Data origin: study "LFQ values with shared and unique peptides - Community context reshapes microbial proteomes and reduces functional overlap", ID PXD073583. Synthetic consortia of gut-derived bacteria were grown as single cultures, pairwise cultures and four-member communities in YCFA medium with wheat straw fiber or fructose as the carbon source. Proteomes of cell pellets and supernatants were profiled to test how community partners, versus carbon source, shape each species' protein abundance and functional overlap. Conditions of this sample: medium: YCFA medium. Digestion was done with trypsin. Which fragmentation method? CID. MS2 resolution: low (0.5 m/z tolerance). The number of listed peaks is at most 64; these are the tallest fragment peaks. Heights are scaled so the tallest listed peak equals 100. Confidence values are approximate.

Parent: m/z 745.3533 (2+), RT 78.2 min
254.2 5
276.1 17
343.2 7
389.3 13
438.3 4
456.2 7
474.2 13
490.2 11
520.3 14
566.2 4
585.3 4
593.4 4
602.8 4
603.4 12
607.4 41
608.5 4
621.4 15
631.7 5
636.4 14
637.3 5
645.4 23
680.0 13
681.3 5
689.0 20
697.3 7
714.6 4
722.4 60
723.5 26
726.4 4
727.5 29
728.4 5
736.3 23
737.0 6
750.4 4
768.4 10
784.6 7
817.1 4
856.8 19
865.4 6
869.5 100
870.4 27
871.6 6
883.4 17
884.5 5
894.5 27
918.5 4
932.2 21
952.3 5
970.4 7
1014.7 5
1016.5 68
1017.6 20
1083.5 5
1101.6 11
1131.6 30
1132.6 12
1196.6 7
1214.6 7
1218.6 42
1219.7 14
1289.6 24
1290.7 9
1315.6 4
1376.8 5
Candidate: LSASDFFDSMITR
Conf.: 0.99
Modifications: none; Mass error: +0.1 ppm; Bonds covered: 12 of 12; Neutral mass: 1488.692 Da; Order taken from the database: none
Explained peaks:
254.2 b3-H2O
276.1 y2
389.3 y3
456.2 b5-H2O
474.2 b5
520.3 y4
566.2 y9^2
593.4 a6
603.4 b6-H2O
607.4 y5
608.5 y5 M+1
621.4 b6
636.4 y11-H2O^2
645.4 y11^2
680.0 y12-H2O^2
689.0 y12^2
722.4 y6
723.5 y6 M+1
736.3 prec-H2O^2
750.4 b7-H2O
768.4 b7
865.4 b8-H2O
869.5 y7
870.4 y7 M+1
883.4 b8
884.5 b8 M+1
952.3 b9-H2O
970.4 b9
1016.5 y8
1017.6 y8 M+1
1083.5 b10-H2O
1101.6 b10
1131.6 y9
1132.6 y9 M+1
1196.6 b11-H2O
1214.6 b11
1218.6 y10
1219.7 y10 M+1
1289.6 y11
1290.7 y11 M+1
1315.6 b12
1376.8 y12